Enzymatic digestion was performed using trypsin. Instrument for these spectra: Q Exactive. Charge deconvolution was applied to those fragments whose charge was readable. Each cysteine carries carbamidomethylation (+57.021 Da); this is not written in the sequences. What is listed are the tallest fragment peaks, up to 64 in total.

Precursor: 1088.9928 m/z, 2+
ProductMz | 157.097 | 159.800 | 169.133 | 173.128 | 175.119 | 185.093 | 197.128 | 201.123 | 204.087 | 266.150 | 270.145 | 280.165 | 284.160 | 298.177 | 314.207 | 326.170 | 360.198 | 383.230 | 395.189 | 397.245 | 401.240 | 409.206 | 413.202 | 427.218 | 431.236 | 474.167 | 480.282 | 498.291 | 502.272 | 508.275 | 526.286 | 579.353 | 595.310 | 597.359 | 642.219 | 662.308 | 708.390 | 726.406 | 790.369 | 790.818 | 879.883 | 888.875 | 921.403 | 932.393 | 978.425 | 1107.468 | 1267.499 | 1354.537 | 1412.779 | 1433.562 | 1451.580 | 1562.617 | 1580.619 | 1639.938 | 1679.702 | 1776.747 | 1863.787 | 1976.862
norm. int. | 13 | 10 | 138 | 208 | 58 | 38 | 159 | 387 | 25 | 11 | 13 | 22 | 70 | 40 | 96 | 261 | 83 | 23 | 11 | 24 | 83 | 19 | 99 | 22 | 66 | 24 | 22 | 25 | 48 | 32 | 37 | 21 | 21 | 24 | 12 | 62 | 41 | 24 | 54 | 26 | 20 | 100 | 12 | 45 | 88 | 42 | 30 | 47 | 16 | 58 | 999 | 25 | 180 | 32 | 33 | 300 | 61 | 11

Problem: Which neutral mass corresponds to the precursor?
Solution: Computed: 2175.971 Da. Method: (m/z − 1.00728) × 2.

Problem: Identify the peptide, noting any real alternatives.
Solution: TVLSPVEPSCEGMQCAAGQR, 0.99

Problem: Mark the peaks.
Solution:
175.119  y1
360.198  y3
431.236  y4
502.272  y5
662.308  y6
790.369  y7
921.403  y8
978.425  y9
1107.468  y10
1267.499  y11
1354.537  y12
1451.580  y13
1580.619  y14
790.818  y14²⁺
1679.702  y15
1776.747  y16
888.875  y16²⁺
1863.787  y17
932.393  y17²⁺
1976.862  y18
201.123  b2
314.207  b3
401.240  b4
498.291  b5
597.359  b6
726.406  b7
1433.562  y13-H2O
1562.617  y14-H2O
383.230  b4-H2O
480.282  b5-H2O
579.353  b6-H2O
708.390  b7-H2O
173.128  a2
157.097  int(SP-CO)
169.133  int(PV-CO)
185.093  int(SP)
197.128  int(PV)
266.150  int(SPV-H2O)
280.165  int(LSP-H2O)
284.160  int(SPV)
298.177  int(LSP)
326.170  int(PVE)
397.245  int(VLSP)
413.202  int(SPVE)
474.167  int(EPSC)

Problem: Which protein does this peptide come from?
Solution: IgGFc-binding protein (FCGBP, Q9Y6R7), residues 435 to 454.

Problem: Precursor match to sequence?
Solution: Against the calculated m/z of 1088.9928, the error is 0.0 ppm.

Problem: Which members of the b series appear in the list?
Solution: b2, b3, b4, b5, b6 and b7.

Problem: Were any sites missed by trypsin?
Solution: No site was missed.